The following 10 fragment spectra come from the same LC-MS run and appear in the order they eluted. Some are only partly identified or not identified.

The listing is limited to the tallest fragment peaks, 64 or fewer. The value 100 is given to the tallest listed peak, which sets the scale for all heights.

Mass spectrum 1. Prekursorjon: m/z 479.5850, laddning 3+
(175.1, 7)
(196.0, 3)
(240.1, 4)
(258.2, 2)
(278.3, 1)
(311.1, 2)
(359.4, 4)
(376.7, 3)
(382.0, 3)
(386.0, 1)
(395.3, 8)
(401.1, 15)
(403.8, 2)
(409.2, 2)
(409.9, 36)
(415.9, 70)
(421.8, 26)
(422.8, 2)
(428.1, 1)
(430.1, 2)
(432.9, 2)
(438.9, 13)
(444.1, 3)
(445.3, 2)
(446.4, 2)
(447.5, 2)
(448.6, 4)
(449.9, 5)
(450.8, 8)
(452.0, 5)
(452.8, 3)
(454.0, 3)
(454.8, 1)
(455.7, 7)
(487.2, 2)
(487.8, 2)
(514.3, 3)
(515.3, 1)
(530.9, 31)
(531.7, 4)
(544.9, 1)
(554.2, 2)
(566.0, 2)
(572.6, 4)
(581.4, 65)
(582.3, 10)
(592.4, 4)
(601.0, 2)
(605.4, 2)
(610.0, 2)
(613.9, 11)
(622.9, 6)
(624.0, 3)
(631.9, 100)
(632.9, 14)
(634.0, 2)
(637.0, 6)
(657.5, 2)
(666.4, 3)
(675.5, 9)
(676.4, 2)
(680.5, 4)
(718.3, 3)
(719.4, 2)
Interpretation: SSTTSRVSGVK(cam)DR
Confidence: 45%
Lower-ranked matches: SSTTSRVSGVKD(cam)R (25%); other (30%)
The doubt is over which residue is modified.
Ions assigned (first sequence): 631.9 (y11^2+ or b12^2+), 581.4 (y10^2+), 530.9 (y9^2+), 421.8 (y11^3+ or b12^3+), 675.5 (y12^2+), 450.8 (y12^3+), 718.3 (y6)

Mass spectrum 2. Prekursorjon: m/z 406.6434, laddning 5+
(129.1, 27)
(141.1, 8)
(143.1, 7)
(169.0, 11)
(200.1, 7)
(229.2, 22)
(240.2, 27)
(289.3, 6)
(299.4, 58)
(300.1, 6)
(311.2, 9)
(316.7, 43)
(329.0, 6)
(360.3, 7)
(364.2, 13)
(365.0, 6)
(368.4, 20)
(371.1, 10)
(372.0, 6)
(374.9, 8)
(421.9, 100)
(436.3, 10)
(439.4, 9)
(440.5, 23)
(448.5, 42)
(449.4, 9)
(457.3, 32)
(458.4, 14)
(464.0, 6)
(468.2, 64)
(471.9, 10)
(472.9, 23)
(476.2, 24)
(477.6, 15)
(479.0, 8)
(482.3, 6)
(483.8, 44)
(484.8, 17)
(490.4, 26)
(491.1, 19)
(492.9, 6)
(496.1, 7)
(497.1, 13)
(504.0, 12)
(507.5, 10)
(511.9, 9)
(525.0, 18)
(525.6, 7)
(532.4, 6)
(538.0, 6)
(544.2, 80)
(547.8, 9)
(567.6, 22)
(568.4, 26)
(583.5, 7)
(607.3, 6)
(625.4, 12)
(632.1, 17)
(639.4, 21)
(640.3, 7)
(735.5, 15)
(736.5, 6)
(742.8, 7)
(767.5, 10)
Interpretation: AAEKPAAKPAAKPAAAKPAAAK
Confidence: 99%
Calculated monoisotopic mass: 2028.1844 Da | Precursor error: -1.9 ppm | Protein's organism: Pseudomonas putida | Peptide ends: one end was not made by the enzyme
Ions assigned: 421.9 (y14^3+), 544.2 (y18^3+), 468.2 (b10^2+), 448.5 (y10^2+), 457.3 (y5), 129.1 (y1-18), 568.4 (b6 or y6-17), 229.2 (y5^2+), 639.4 (b7), 632.1 (y14^2+), 504.0 (b11^2+), 767.5 (b8), 547.8 (y12^2+), 360.3 (y4), 583.5 (y13^2+), 143.1 (b2), 200.1 (y2-18), 640.3 (b7 13C), 289.3 (y3)

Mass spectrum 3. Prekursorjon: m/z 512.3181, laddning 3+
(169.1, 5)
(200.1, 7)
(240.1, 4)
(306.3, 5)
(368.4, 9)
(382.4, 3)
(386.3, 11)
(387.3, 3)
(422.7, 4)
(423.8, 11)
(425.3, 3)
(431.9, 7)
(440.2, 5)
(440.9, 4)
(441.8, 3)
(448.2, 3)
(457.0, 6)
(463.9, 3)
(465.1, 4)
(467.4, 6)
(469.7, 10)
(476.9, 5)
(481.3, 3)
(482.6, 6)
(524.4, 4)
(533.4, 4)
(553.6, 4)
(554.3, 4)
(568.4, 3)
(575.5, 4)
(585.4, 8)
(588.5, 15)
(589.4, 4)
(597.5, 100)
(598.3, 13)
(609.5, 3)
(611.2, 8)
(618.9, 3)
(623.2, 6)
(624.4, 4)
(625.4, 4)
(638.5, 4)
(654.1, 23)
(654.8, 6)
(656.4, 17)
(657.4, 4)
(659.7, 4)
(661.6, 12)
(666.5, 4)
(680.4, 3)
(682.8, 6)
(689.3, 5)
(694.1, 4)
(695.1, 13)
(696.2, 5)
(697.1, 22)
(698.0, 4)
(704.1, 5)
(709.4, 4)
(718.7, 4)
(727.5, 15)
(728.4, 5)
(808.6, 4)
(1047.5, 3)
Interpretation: AAAKPLAK(cam)AAAKPAAK
Confidence: 45%
Lower-ranked matches: AAAK(cam)PLAKAAAKPAAK (10%); (cam)-AAAKPLAKAAAKPAAK (10%); other (35%)
The doubt is over which residue is modified.
Ions assigned (first sequence): 597.5 (y12^2+), 697.1 (y14^2+), 656.4 (y7), 727.5 (y8), 588.5 (y12-18^2+), 695.1 (b15^2+), 661.6 (y13^2+), 386.3 (y4), 585.4 (y6), 200.1 (y2-18), 728.4 (y8 13C), 657.4 (y7 13C), 808.6 (b8), 575.5 (b12^2+), 387.3 (y4 13C)

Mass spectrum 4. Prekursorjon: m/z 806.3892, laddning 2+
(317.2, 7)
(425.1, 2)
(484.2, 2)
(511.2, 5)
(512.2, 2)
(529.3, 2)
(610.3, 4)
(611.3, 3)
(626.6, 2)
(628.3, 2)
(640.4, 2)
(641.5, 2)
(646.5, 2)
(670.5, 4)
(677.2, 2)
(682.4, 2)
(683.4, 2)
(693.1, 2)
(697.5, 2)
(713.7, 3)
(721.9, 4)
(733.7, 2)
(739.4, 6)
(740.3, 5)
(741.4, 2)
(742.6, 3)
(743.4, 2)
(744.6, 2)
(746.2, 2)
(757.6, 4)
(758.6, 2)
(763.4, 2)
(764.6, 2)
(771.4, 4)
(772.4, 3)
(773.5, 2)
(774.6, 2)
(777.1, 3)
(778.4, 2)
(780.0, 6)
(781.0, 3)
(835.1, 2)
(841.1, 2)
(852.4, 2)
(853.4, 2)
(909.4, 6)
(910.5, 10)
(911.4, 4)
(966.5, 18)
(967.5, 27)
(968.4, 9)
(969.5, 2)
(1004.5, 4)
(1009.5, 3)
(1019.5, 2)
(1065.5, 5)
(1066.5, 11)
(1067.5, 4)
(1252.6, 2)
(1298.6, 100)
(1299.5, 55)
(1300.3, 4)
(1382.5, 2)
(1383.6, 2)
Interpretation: EGSSWVGGIEK(cam)YSR
Confidence: 35%
Lower-ranked matches: other (65%)
Ions assigned: 966.5 (y8), 909.4 (y7), 739.4 (y5), 1065.5 (y9), 610.3 (y4), 425.1 (y3), 852.4 (y6), 529.3 (b5-18)

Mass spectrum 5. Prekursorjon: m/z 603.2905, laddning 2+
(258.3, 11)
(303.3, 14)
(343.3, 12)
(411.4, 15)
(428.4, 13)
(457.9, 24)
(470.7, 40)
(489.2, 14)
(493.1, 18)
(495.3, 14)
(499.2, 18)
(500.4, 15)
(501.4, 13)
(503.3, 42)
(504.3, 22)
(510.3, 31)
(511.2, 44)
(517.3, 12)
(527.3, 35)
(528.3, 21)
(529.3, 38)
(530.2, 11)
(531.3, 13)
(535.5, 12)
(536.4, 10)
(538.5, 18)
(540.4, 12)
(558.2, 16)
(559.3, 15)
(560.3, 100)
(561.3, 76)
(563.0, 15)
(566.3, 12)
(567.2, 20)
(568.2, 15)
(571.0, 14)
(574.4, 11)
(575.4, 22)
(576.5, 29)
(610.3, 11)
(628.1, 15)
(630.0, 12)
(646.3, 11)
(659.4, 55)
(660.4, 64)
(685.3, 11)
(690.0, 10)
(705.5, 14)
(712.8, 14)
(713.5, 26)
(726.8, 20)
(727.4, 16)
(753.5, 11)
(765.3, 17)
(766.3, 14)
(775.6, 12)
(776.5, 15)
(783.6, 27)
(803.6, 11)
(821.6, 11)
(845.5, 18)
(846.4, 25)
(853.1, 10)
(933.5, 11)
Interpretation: EGSSWVGGIE(cam)K
Confidence: 50%
Lower-ranked matches: EGSSWVGGIEK(cam) (10%); other (40%)
The doubt is over which residue is modified.
Ions assigned (first sequence): 560.3 (y5), 659.4 (y6), 503.3 (y4), 510.3 (y9^2+), 845.5 (y7), 343.3 (b4-18), 646.3 (b6), 685.3 (b7-18)

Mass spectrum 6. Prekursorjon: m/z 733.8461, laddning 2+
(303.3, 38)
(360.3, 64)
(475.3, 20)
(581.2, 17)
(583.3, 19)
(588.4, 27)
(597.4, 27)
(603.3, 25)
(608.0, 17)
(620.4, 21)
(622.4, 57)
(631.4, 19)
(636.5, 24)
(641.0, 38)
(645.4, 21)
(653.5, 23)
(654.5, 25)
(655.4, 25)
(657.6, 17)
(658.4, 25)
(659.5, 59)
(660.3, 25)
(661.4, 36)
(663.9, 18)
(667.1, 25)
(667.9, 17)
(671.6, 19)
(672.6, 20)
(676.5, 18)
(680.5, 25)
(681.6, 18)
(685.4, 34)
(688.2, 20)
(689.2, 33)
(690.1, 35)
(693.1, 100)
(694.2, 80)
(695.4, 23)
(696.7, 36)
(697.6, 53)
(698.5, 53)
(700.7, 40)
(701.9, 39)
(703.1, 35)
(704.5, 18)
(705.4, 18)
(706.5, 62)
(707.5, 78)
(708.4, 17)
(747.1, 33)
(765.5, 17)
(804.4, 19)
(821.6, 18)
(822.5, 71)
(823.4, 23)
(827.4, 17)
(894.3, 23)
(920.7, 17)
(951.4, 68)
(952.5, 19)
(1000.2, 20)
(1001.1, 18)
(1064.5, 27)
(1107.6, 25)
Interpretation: WSELEEAFDK(cam)R
Confidence: 65%
Lower-ranked matches: WSELEEAFD(cam)KR (5%); other (30%)
The doubt is over which residue is modified.
Ions assigned (first sequence): 693.1 (y5), 822.5 (y6), 951.4 (y7), 360.3 (y2), 622.4 (y4), 641.0 (y10^2+), 597.4 (y9^2+), 1064.5 (y8), 1107.6 (b9), 823.4 (y6 13C), 645.4 (b5), 475.3 (y3), 804.4 (y6-18), 952.5 (y7 13C), 827.4 (b7-18)

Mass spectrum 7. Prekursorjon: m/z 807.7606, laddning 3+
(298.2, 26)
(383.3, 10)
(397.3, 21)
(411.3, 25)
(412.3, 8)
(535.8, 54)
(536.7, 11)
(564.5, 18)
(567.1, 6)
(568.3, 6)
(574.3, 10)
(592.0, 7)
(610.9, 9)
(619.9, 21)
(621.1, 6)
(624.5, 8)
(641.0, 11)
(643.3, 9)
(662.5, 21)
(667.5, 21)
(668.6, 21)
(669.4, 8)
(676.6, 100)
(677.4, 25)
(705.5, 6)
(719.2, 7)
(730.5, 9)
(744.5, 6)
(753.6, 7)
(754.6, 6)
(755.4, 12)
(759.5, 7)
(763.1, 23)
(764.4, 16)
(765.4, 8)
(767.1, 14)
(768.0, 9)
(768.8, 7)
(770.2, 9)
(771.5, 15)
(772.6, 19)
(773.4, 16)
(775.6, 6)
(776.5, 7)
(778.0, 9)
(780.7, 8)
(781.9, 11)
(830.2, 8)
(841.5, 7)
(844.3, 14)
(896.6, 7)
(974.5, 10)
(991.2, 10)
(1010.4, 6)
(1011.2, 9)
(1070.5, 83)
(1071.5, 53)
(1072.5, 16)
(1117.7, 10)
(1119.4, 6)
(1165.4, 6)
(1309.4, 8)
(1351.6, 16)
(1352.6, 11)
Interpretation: none found

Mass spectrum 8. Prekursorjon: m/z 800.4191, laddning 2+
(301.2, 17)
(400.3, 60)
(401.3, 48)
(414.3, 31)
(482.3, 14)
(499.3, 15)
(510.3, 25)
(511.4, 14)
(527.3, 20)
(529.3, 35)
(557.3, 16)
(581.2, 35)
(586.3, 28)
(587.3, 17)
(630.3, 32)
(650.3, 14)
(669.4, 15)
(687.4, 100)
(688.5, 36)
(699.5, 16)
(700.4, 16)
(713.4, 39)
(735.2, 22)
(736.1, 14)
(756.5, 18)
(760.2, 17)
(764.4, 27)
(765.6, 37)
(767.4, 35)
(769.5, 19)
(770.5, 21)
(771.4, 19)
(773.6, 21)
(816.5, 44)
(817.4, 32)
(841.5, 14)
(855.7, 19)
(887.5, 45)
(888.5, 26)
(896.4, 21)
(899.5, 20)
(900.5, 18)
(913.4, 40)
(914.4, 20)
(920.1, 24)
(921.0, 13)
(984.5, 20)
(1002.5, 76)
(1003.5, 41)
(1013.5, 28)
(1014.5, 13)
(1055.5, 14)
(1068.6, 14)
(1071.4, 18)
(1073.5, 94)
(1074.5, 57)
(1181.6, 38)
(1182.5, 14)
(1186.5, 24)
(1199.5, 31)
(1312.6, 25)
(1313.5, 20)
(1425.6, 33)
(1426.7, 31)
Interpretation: (cam)-GGELLADAEGTQLIR
Confidence: 35%
Lower-ranked matches: GGE(cam)LLADAEGTQLIR (35%); other (30%)
The doubt is over which residue is modified.
Ions assigned (first sequence): 687.4 (y6), 1073.5 (y10), 1002.5 (y9), 1074.5 (y10 13C), 887.5 (y8), 816.5 (y7), 1003.5 (y9 13C), 913.4 (b9), 713.4 (b7), 1181.6 (b12-18), 688.5 (y6 13C), 529.3 (y4), 1425.6 (b14), 630.3 (y5), 1426.7 (b14 13C), 414.3 (b4), 1199.5 (b12), 888.5 (y8 13C), 1312.6 (b13), 1186.5 (y11), 1313.5 (b13 13C), 914.4 (b9 13C), 984.5 (y9-18), 527.3 (b5), 1071.4 (b11), 301.2 (b3), 669.4 (y6-18), 499.3 (a5), 1182.5 (b12-18 13C), 1055.5 (y10-18), 650.3 (y12^2+)

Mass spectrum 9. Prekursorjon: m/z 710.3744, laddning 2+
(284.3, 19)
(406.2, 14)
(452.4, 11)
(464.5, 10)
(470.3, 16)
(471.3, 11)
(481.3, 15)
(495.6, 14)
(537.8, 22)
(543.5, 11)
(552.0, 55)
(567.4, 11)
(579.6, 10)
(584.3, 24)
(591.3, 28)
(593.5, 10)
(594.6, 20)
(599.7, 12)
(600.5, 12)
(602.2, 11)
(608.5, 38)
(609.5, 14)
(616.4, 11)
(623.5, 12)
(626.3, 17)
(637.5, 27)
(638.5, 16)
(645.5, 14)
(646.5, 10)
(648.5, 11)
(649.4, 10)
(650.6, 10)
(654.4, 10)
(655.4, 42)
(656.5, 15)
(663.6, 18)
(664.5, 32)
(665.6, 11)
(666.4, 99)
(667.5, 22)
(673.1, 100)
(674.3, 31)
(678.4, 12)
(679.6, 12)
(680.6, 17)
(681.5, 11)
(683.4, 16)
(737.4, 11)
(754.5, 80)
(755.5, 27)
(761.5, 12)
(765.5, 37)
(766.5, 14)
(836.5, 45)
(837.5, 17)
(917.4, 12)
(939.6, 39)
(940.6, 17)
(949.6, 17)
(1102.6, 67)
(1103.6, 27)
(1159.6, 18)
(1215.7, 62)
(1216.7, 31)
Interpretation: AAAEQLAVK(cam)YLEG
Confidence: 75%
Lower-ranked matches: other (25%)
Ions assigned: 673.1 (b12^2+), 666.4 (y5), 754.5 (b8), 1102.6 (b10), 1215.7 (b11), 552.0 (b10^2+), 836.5 (y7), 655.4 (b7), 939.6 (b9), 608.5 (b11^2+), 765.5 (y6), 1216.7 (b11 13C), 1103.6 (b10 13C), 755.5 (b8 13C), 584.3 (b6), 667.5 (y5 13C), 837.5 (y7 13C), 949.6 (y8), 940.6 (b9 13C), 481.3 (y4), 656.5 (b7 13C), 766.5 (y6 13C), 567.4 (b6-17), 471.3 (b5), 737.4 (b8-17)

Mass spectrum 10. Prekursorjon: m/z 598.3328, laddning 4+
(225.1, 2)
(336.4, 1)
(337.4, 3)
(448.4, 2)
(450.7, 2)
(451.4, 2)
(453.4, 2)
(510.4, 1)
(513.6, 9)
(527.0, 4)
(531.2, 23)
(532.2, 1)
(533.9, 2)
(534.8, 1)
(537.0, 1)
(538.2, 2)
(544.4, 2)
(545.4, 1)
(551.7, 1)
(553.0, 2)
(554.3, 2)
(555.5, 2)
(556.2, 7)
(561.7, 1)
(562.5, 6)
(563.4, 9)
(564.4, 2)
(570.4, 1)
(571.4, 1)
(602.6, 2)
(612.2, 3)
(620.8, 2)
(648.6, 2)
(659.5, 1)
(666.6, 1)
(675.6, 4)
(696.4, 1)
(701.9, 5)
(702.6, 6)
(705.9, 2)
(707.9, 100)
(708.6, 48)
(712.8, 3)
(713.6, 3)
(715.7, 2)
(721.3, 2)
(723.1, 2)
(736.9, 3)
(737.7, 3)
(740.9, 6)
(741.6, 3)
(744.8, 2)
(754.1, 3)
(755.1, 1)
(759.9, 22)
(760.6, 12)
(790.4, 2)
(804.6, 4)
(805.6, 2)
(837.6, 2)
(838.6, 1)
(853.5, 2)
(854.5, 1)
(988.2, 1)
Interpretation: LGVPSRNEIKALH(cam)QQVDSLTK
Confidence: 35%
Lower-ranked matches: (cam)-LGVPSRNEIKALHQQVDSLTK (15%); LGVPSRNEIK(cam)ALHQQVDSLTK (15%); LGVPSRNE(cam)IKALHQQVDSLTK (5%); other (30%)
The doubt is over which residue is modified.
Ions assigned (first sequence): 707.9 (y18^3+), 759.9 (y20^3+), 760.6 (y13-18^2+), 563.4 (y5), 513.6 (y13^3+), 740.9 (y19^3+), 675.6 (y17^3+), 736.9 (b13^2+), 712.8 (y12^2+), 448.4 (y4), 564.4 (y5 13C)

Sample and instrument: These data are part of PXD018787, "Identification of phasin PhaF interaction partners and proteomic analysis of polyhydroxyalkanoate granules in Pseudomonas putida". The sample comes from Pseudomonas putida KT2440. The sample: strain: KT2440; material: soluble cell lysate, Ni-Sepharose eluate; treatment: His6-PhaF bait pull-down; medium: M63 nitrogen-limited minimal medium with 15 mM sodium octanoate; time: 24 hours; extract: Ni-Sepharose affinity elution. Proteolysis was carried out with trypsin. Instrument: LTQ Orbitrap Velos, CID. MS2 resolution: low (0.5 m/z tolerance).